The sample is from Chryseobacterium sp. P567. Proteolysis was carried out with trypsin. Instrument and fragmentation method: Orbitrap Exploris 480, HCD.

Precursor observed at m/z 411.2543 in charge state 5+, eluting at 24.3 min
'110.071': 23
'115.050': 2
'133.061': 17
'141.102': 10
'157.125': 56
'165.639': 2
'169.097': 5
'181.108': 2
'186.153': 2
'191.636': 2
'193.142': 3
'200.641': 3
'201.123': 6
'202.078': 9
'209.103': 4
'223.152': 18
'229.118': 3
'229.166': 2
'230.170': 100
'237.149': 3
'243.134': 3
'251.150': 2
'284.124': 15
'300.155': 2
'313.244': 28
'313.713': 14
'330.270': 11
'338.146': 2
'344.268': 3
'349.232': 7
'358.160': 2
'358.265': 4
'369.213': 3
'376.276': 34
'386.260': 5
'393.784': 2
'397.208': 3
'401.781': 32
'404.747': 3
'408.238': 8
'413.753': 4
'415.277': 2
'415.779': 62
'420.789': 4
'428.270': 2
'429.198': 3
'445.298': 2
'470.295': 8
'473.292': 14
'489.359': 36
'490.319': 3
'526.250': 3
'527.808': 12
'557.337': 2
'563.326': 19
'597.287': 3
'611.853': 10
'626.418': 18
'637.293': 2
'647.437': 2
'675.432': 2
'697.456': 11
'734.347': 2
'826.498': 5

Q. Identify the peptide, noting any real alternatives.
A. DK(tmt)K(tmt)PADLEAHLK(tmt) (confidence 0.99)

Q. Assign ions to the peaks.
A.
230.170,cleaved tag
415.779,b3(2+)
489.359,y2
376.276,y1
110.071,immonium H
563.326,y8(2+)
626.418,y3
284.124,int. PAD
313.713,y3(2+)
473.292,b2
527.808,y7(2+)
697.456,y4
611.853,y9(2+)
141.102,int. PA-28
408.238,y9(3+)
470.295,y6(2+)
349.232,y4(2+)
201.123,int. DL-28
169.097,int. PA
826.498,y5
209.103,int. AH
358.265,y1-18
413.753,y5(2+)
229.118,int. DL
597.287,int. PADLEA
526.250,int. PADLE
404.747,y5-18(2+)
397.208,int. PADL
237.149,b2(2+)
243.134,int. LE
429.198,int. ADLE
358.160,int. DLE
338.146,int. EAH
251.150,int. HL
557.337,b6(2+)
300.155,int. ADL
181.108,int. AH-28
445.298,a2

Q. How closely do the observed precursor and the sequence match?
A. m/z (calc) = 411.2542; error = +0.2 ppm.

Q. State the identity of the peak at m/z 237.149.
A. You are looking at b2(2+) at m/z 237.149, which corresponds to the first 2 residues (DK), charge 2+.

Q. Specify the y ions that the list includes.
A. y1, y2, y3, y4, y5, y6, y7, y8 and y9.